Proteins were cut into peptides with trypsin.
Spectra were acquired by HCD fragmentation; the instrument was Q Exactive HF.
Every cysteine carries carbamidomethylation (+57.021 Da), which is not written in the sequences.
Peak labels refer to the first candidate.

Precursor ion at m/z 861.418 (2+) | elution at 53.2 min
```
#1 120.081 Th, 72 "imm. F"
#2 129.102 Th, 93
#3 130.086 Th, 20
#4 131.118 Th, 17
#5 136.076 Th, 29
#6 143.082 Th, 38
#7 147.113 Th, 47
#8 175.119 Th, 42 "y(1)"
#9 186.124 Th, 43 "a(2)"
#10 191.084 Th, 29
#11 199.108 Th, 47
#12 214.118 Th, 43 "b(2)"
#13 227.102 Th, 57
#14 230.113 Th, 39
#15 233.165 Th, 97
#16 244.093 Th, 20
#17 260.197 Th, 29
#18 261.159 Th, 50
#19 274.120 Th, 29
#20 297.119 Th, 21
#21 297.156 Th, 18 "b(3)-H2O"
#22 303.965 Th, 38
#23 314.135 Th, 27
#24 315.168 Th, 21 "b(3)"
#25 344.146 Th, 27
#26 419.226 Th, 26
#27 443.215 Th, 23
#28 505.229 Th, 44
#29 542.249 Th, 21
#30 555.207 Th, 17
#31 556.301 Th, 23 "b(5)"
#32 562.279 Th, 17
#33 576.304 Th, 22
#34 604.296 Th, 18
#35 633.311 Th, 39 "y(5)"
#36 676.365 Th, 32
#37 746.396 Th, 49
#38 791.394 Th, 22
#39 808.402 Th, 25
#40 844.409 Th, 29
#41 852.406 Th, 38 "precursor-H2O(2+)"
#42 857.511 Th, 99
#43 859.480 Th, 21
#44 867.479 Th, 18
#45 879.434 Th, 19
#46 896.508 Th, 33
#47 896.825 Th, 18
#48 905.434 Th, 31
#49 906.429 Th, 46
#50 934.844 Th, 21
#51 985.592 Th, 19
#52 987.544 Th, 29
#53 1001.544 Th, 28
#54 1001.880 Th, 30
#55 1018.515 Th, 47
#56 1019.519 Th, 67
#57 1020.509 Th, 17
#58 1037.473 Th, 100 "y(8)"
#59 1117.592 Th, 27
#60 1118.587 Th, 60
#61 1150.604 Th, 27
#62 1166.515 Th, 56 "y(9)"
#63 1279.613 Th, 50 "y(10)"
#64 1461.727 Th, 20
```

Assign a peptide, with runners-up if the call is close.
NVTQIEPFCLETDR
Est. probability: 0.99

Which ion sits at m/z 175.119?
You are looking at y(1) at m/z 175.119, which corresponds to the last residue (R), charge 1+.

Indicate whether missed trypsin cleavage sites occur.
Zero missed sites.